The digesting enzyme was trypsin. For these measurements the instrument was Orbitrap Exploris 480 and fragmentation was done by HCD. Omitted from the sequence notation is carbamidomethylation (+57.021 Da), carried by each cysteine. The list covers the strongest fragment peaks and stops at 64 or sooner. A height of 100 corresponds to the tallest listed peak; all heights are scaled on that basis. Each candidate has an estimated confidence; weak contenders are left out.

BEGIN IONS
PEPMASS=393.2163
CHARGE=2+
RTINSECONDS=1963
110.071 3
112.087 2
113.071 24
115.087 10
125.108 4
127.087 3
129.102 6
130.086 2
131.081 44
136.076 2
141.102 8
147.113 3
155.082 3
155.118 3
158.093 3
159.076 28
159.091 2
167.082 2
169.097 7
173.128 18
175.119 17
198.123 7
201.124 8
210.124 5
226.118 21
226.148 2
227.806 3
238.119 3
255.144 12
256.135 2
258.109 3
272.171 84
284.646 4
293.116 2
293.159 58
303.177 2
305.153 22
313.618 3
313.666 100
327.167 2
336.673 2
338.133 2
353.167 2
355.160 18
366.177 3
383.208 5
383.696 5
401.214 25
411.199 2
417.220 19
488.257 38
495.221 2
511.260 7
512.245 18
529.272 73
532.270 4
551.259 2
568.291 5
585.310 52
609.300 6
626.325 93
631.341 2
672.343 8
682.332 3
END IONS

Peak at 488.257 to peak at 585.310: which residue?
The two peaks differ by 97.053; this matches proline (P), residue mass 97.053.

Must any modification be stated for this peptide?
No.

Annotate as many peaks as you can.
175.119 y1, 303.177 y2, 417.220 y3, 488.257 y4, 585.310 y5, 293.159 y5^2+, 672.343 y6, 336.673 y6^2+, 201.124 b2, 158.093 y1-17, 284.646 y5-17^2+, 173.128 a2, 411.199 PANQ internal, 112.087 imm. R-17

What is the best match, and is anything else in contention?
LSPANQR (99%)

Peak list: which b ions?
b2.

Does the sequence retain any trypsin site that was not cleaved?
Zero.

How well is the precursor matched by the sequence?
With a calculated m/z of 393.2169, the error comes to -1.4 ppm.